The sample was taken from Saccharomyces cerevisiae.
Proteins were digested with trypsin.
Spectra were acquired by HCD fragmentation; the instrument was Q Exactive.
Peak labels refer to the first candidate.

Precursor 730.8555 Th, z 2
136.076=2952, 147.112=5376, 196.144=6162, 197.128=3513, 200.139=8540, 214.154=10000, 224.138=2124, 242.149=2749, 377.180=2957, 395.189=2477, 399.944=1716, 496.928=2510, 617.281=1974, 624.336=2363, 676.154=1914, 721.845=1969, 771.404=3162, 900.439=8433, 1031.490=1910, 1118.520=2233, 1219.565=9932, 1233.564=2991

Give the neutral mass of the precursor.
1459.696 Da = 2 × (m/z − 1.00728).

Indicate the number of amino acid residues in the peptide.
12 amino acid residues.

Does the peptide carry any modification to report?
No reportable modification.

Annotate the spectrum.
147.112 -> y1 +K, 624.336 -> y5, 771.404 -> y6 +F, 900.439 -> y7 +E, 1031.490 -> y8 +M, 1118.520 -> y9 +S, 1219.565 -> y10 +T, 242.149 -> b2 +QL, 224.138 -> b2-H2O, 214.154 -> a2, 721.845 -> p-H2O++, 136.076 -> imm. Y

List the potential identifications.
QLTSMEFSNLYK
Confidence: almost certain

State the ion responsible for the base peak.
The annotation at m/z 214.154 is a2, which stands for the first 2 residues (QL), charge 1+, minus CO.

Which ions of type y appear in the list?
y1, y5, y6, y7, y8, y9 and y10.